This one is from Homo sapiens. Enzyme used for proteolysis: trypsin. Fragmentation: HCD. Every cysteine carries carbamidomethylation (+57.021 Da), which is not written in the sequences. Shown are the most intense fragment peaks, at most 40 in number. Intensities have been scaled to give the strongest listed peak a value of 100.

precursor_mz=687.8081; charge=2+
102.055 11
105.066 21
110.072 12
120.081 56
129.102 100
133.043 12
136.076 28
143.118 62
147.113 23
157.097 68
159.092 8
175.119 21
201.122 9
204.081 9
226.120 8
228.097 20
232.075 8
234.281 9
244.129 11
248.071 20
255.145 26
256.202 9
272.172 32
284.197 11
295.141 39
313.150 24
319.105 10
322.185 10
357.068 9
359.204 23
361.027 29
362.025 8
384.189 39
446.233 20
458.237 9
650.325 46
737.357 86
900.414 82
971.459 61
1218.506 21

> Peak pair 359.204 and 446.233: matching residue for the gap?
The gap amounts to 87.029; the matching residue is serine (S) at residue mass 87.032.

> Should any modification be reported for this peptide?
The answer is yes: carbamylation on the N-terminus.

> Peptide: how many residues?
A total of 12 residues.

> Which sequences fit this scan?
(carb)-LSCAYSGFSSPR - 99%

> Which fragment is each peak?
129.102 -> a1+; 737.357 -> y7+; 900.414 -> y8+; 157.097 -> b1+; 971.459 -> y9+; 120.081 -> imm F; 650.325 -> y6+; 272.172 -> y2+; 136.076 -> imm Y; 255.145 -> y2-NH3+; 359.204 -> y3+; 175.119 -> y1+; 248.071 -> SC internal; 446.233 -> y4+; 133.043 -> imm C(cam); 244.129 -> b2+; 319.105 -> SCA internal; 204.081 -> CA-CO internal; 232.075 -> CA internal; 226.120 -> b2-H2O+